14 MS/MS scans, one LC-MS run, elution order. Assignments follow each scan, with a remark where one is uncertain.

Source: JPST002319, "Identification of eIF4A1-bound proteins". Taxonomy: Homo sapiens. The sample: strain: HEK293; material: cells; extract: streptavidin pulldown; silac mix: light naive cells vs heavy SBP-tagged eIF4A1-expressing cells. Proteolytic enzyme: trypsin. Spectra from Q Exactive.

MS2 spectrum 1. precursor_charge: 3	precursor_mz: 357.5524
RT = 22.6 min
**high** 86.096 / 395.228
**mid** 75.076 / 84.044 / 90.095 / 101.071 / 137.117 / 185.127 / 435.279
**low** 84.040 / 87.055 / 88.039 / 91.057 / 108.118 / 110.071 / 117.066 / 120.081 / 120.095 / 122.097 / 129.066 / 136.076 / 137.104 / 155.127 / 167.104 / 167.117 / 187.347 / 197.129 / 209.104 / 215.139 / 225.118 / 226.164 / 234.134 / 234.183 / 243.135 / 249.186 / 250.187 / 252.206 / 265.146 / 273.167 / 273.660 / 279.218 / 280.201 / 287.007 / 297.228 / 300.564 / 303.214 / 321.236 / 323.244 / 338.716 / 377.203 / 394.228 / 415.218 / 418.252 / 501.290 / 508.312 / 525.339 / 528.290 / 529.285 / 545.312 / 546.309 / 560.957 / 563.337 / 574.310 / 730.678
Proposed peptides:
#1 R[+10.0083]LDIQNK[+8.0142]R[+10.0083] - 99%
Molecular formula: C25[13C]18H79N7[15N]10O13; Theoretical neutral mass: 1069.6351 Da; Matched intensity: 61%; Bonds covered: 6 of 7; Protein: Transcriptional regulator protein Pur-beta (PURB, Q96QR8)
Fragment annotation: 84.044 is Imm-Q-NH3 | 86.096 is Imm-L/I | 87.055 is Imm-N | 88.039 is Imm-D | 101.071 is Imm-Q | 167.117 is y_1-H2O | 185.127 is y_1 | 252.206 is a_2 | 273.660 is y_4-NH3 2+ | 280.201 is b_2 | 321.236 is y_2 | 338.716 is y_5 2+ | 395.228 is b_3 | 418.252 is y_3-NH3 | 435.279 is y_3 | 508.312 is b_4 | 546.309 is y_4-NH3 | 563.337 is y_4

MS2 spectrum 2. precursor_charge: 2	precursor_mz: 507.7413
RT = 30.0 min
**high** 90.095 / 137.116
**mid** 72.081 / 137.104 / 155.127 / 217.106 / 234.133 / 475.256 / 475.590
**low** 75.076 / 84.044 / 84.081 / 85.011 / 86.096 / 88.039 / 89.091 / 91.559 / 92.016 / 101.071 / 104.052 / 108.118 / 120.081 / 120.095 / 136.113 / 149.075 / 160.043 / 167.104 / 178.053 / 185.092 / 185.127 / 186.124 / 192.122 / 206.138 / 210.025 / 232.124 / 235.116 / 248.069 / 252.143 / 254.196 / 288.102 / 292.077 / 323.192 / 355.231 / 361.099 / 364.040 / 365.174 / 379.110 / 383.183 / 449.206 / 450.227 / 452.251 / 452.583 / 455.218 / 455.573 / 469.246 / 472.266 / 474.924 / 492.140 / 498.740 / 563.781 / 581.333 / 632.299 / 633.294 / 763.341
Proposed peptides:
#1 DK[+8.0142]MC[+57.0215]SMVK[+8.0142] - 99%
Molecular formula: C27[13C]12H71N7[15N]4O13S3; Theoretical neutral mass: 1013.4679 Da; Matched intensity: 47%; Bonds covered: 6 of 7; Protein: Small ribosomal subunit protein eS1 (RPS3A, P61247)
Fragment annotation: 72.081 is Imm-V | 88.039 is a_1 | 104.052 is Imm-M | 137.116 is y_1-H2O | 155.127 is y_1 | 234.133 is b_2-H2O | 235.116 is b_2-NH3 | 252.143 is b_2 | 254.196 is y_2 | 361.099 is int. MC[+57.0215]S-H2O | 365.174 is b_3-H2O | 379.110 is int. MC[+57.0215]S | 383.183 is b_3 | 450.227 is y_7 2+ | 472.266 is y_4 | 498.740 is p-H2O 2+ | 632.299 is y_5 | 763.341 is y_6

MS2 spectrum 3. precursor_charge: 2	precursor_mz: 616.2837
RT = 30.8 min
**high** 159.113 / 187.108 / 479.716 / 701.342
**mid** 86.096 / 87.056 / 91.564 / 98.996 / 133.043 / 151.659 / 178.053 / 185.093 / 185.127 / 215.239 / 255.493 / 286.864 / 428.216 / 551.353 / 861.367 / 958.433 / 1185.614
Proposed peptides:
#1 SVSPC[+57.0215]SNVESR[+10.0083] - 99%
Molecular formula: C41[13C]6H80N12[15N]4O20S; Theoretical neutral mass: 1230.5538 Da; Matched intensity: 66%; Bonds covered: 5 of 10; Protein: Serine/arginine repetitive matrix protein 2 (SRRM2, Q9UQ35)
Fragment annotation: 87.056 is Imm-N | 133.043 is Imm-C(cam) | 159.113 is a_2 | 185.093 is int. SP | 185.127 is y_1 | 187.108 is b_2 | 479.716 is y_8 2+ | 701.342 is y_6 | 861.367 is y_7 | 958.433 is y_8

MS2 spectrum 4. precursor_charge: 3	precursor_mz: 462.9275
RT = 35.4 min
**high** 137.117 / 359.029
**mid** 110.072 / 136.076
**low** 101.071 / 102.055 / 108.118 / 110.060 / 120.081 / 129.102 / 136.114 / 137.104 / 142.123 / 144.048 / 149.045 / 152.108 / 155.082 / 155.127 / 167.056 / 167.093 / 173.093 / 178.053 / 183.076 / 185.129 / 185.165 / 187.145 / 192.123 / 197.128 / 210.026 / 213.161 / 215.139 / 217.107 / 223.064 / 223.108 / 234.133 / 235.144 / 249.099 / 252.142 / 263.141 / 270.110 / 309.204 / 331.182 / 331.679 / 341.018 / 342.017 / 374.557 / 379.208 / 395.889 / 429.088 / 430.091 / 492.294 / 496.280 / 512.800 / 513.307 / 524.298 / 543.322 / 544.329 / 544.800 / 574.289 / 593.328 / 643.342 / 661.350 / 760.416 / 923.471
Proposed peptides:
#1 DK[+8.0142]LVYVHTNGPK[+8.0142] - 75%
Fragment annotation: 110.072 is Imm-H | 136.076 is Imm-Y | 137.117 is y_1-H2O | 155.127 is y_1 | 234.133 is b_2-H2O | 252.142 is b_2 | 309.204 is y_3 | 331.182 is y_6 2+ | 524.298 is y_5 | 643.342 is y_6-H2O | 661.350 is y_6 | 760.416 is y_7 | 923.471 is y_8

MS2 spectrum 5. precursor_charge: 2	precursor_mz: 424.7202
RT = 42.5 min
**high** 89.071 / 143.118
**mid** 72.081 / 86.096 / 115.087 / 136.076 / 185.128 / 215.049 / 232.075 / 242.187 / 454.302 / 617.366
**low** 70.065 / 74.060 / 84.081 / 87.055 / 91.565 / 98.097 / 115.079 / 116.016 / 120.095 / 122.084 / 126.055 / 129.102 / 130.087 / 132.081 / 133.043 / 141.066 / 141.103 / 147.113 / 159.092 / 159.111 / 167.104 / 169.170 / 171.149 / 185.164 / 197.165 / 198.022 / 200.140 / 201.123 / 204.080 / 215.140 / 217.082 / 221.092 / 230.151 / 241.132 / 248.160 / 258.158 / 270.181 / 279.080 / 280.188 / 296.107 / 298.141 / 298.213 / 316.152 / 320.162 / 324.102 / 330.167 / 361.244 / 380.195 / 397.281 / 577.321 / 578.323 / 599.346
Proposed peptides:
#1 AC[+57.0215]YGVLR[+10.0083] - 99%
Molecular formula: C30[13C]6H59N7[15N]4O10S; Theoretical neutral mass: 847.4250 Da; Matched intensity: 33%; Bonds covered: 5 of 6; Protein: Small ribosomal subunit protein uS3 (RPS3, P23396)
Fragment annotation: 72.081 is Imm-V | 86.096 is Imm-L/I | 133.043 is Imm-C(cam) | 136.076 is Imm-Y | 185.128 is y_1 | 204.080 is a_2 | 232.075 is b_2 | 270.181 is int. GVL | 298.213 is y_2 | 320.162 is int. YGV | 397.281 is y_3 | 454.302 is y_4 | 617.366 is y_5

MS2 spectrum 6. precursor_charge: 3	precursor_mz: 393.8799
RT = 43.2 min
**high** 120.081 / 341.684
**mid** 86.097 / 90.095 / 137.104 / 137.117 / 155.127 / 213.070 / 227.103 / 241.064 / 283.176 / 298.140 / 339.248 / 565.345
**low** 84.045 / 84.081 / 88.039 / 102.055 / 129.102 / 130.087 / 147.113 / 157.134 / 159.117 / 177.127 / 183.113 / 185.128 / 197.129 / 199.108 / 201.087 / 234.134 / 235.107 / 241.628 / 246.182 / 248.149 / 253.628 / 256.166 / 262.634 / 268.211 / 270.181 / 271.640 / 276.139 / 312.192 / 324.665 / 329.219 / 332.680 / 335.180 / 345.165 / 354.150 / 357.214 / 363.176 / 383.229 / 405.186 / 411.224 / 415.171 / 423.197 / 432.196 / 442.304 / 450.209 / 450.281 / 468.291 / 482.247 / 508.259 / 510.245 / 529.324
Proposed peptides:
#1 EK[+8.0142]DFSPEALK[+8.0142] - 99%
Molecular formula: C40[13C]12H82N8[15N]4O18; Theoretical neutral mass: 1178.6154 Da; Matched intensity: 42%; Bonds covered: 5 of 9; Protein: Eukaryotic translation initiation factor 3 subunit H (EIF3H, O15372)
Fragment annotation: 84.045 is Imm-E-H2O | 86.097 is Imm-L/I | 88.039 is Imm-D | 102.055 is a_1 | 120.081 is Imm-F | 137.117 is y_1-H2O | 155.127 is y_1 | 248.149 is b_2-H2O | 268.211 is y_2 | 283.176 is y_5 2+ | 298.140 is int. PEA | 339.248 is y_3 | 363.176 is b_3-H2O | 411.224 is int. PEAL | 450.281 is y_4-H2O | 468.291 is y_4 | 510.245 is b_4-H2O | 565.345 is y_5

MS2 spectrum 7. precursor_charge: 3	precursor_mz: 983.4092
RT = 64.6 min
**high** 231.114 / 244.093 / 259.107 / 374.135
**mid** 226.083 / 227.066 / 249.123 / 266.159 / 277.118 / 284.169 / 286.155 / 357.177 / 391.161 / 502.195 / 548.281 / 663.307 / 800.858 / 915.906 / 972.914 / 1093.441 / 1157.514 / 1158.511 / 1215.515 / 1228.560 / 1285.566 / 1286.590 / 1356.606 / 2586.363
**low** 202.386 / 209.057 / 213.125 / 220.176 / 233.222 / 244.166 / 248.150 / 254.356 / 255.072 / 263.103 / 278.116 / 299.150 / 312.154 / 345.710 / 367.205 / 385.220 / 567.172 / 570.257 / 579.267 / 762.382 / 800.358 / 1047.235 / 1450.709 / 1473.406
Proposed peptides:
#1 EFDQLDQENDDGWAGAHEEVDYTEK[+8.0142] - 90%
Molecular formula: C119[13C]6H174N30[15N]2O51; Theoretical neutral mass: 2947.2148 Da; Matched intensity: 65%; Bonds covered: 11 of 24; Protein: Protein PRRC2A (PRRC2A, P48634)
Fragment annotation: 244.093 is int. DQ | 249.123 is a_2 | 259.107 is b_2-H2O | 263.103 is int. FD | 266.159 is y_2-H2O | 277.118 is b_2 | 284.169 is y_2 | 357.177 is int. DQL | 367.205 is y_3-H2O | 374.135 is b_3-H2O | 385.220 is y_3 | 391.161 is int. FDQ | 502.195 is b_4-H2O | 548.281 is y_4 | 570.257 is y_9-H2O 2+ | 579.267 is y_9 2+ | 663.307 is y_5 | 762.382 is y_6 | 800.358 is y_14 2+ | 800.858 is y_14 2+ isotope | 1157.514 is y_9 | 1158.511 is y_9 isotope | 1228.560 is y_10 | 1285.566 is y_11 | 1356.606 is y_12

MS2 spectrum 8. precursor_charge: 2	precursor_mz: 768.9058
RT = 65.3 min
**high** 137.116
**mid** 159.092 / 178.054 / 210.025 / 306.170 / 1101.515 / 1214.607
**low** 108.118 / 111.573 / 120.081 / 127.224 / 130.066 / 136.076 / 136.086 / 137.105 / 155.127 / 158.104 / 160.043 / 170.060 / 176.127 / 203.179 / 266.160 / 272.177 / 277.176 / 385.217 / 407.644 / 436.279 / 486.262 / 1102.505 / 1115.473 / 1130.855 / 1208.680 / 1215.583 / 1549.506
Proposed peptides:
#1 K[+8.0142]WISDWNLTTEK[+8.0142] - 90%
Molecular formula: C58[13C]12H105N13[15N]4O21; Theoretical neutral mass: 1535.7955 Da; Matched intensity: 49%; Bonds covered: 5 of 11; Protein: Eukaryotic translation initiation factor 3 subunit M (EIF3M, Q7L2H7)
Fragment annotation: 137.116 is y_1-H2O | 155.127 is y_1 | 159.092 is Imm-W | 266.160 is y_2-H2O | 306.170 is b_2-NH3 | 385.217 is y_3 | 436.279 is b_3 | 486.262 is y_4 | 1101.515 is y_9 | 1214.607 is y_10

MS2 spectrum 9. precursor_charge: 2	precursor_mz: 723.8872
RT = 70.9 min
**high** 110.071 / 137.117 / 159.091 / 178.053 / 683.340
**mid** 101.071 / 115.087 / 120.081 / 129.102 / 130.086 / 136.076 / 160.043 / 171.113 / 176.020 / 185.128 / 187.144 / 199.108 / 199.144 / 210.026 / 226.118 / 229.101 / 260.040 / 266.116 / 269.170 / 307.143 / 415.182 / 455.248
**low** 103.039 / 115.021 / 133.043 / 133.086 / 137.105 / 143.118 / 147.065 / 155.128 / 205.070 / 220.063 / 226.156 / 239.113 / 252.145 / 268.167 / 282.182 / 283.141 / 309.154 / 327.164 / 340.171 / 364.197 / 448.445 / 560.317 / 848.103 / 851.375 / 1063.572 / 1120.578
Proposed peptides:
#1 TPQGPLAVPMWNK[+8.0142] - 99%
Molecular formula: C60[13C]6H103N15[15N]2O17S; Theoretical neutral mass: 1445.7581 Da; Matched intensity: 37%; Bonds covered: 7 of 12; Protein: Inhibitor of Bruton tyrosine kinase (IBTK, Q9P2D0)
Fragment annotation: 101.071 is Imm-Q | 137.117 is y_1-H2O | 155.128 is y_1 | 159.091 is Imm-W | 171.113 is a_2 | 199.108 is b_2 | 252.145 is y_2-NH3 | 268.167 is int. GPL | 269.170 is y_2 | 282.182 is int. PLA | 283.141 is int. PQG | 309.154 is b_3-H2O | 327.164 is b_3 | 455.248 is y_3 | 683.340 is y_5 | 1063.572 is y_9

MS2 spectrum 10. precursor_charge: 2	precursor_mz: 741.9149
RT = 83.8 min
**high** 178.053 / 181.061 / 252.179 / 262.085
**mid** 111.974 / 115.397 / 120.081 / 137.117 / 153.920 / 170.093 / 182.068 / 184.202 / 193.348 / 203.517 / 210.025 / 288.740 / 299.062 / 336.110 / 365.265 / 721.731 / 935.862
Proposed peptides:
#1 NM[+15.9949]LQFNLQILPK[+8.0142] - 50%
Fragment annotation: 120.081 is Imm-F | 137.117 is y_1-H2O | 252.179 is y_2 | 262.085 is b_2 | 365.265 is y_3

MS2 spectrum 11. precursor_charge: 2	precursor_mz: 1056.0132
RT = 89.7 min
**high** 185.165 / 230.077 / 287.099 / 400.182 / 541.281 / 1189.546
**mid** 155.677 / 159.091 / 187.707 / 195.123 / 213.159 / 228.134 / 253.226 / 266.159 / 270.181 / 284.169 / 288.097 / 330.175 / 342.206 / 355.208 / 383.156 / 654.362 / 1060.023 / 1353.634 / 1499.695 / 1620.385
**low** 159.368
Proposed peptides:
#1 VINDGLFYYEQDLWAEK[+8.0142] - 90%
Molecular formula: C93[13C]6H139N19[15N]2O30; Theoretical neutral mass: 2110.0139 Da; Matched intensity: 68%; Bonds covered: 7 of 16; Protein: La-related protein 1 (LARP1, Q6PKG0)
Fragment annotation: 159.091 is Imm-W | 185.165 is a_2 | 213.159 is b_2 | 228.134 is int. IN | 230.077 is int. ND | 266.159 is y_2-H2O | 284.169 is y_2 | 287.099 is int. NDG | 355.208 is y_3 | 400.182 is int. INDG | 541.281 is y_4 | 654.362 is y_5 | 1189.546 is y_9 | 1499.695 is y_11

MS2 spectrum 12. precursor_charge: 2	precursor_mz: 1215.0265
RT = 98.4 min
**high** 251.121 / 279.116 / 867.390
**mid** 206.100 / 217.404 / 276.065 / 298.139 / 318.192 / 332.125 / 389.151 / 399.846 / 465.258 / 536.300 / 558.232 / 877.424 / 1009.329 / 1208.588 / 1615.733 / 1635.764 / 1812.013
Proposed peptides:
#1 MFFDC[+57.0215]LYDEEVISEDAFYK[+8.0142] - 90%
Molecular formula: C105[13C]6H153N19[15N]2O36S2; Theoretical neutral mass: 2428.0371 Da; Matched intensity: 61%; Bonds covered: 7 of 18; Protein: Eukaryotic translation initiation factor 4 gamma 3 (EIF4G3, O43432)
Fragment annotation: 251.121 is a_2 | 276.065 is int. DC[+57.0215] | 279.116 is b_2 | 318.192 is y_2 | 389.151 is int. DC[+57.0215]L | 465.258 is y_3 | 536.300 is y_4 | 867.390 is y_7 | 1208.588 is y_10 | 1615.733 is y_13

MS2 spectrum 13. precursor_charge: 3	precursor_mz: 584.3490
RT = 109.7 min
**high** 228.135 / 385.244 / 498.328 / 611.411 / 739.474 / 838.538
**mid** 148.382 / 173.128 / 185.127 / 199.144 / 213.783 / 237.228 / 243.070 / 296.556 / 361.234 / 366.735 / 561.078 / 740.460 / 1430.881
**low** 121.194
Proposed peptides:
#1 LNTEVASVVVQLLSIR[+10.0083] - 90%
Molecular formula: C71[13C]6H137N17[15N]4O24; Theoretical neutral mass: 1750.0228 Da; Matched intensity: 67%; Bonds covered: 7 of 15; Protein: Insulin receptor substrate 4 (IRS4, O14654)
Fragment annotation: 185.127 is y_1 | 199.144 is int. VV | 228.135 is b_2 | 361.234 is y_6-H2O 2+ | 385.244 is y_3 | 498.328 is y_4 | 611.411 is y_5 | 739.474 is y_6 | 838.538 is y_7

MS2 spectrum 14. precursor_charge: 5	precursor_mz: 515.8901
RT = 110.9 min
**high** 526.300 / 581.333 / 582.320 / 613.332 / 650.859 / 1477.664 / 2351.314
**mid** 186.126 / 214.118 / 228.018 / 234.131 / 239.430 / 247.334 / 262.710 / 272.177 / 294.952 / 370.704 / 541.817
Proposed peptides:
#1 IWNVHSVLNVLHSLVDK[+8.0142]SNINR[+10.0083] - 60%
Fragment annotation: 272.177 is a_2 | 526.300 is y_4 | 582.320 is y_10 2+ | 613.332 is y_5 | 650.859 is y_11 2+